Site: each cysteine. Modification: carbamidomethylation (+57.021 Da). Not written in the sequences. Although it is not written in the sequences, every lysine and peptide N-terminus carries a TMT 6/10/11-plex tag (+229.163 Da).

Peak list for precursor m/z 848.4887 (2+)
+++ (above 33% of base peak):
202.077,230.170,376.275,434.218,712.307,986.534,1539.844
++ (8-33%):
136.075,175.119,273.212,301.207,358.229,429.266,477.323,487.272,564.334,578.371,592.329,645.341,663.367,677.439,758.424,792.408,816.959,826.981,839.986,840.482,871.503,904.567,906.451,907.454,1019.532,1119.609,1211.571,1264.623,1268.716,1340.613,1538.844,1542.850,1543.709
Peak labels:
m/z 376.275: y_1
m/z 477.323: y_2
m/z 578.371: y_3
m/z 677.439: y_4
m/z 904.567: y_6
m/z 301.207: b_1
m/z 429.266: b_2
m/z 592.329: b_3
m/z 663.367: b_4
m/z 792.408: b_5
m/z 906.451: b_6
m/z 1019.532: b_7
m/z 273.212: a_1
m/z 564.334: a_3
m/z 136.075: imm(Y)
m/z 230.170: cleaved tag
m/z 907.454: b_6 isotope
Match: AQYAENIVTTK
Confidence: 99%
Modified residues: only the fixed ones
Formula: C70[13C]8H128N16[15N]2O23
Calculated mass: 1694.9609 Da
Bonds covered: 10 of 10
Precursor neutral mass: 1694.963 Da
Residues the ladder does not order: none

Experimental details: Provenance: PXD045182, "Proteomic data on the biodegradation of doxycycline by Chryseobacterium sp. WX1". Sample species: Chryseobacterium sp. P567. Proteins were subjected to digestion with trypsin. Acquired on Orbitrap Exploris 480 with HCD.